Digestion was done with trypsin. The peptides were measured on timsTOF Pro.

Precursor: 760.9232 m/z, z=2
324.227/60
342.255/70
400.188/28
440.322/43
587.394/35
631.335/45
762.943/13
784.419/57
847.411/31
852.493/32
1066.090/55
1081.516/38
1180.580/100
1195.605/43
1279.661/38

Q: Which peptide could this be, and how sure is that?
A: LKVVFSSEIQNEK
Confidence in the match: 99%

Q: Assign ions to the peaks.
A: b3-NH3 at 324.227; b4 at 440.322; b5 at 587.394; y5 at 631.335; y7 at 847.411; y9 at 1081.516; y10 at 1180.580; y11 at 1279.661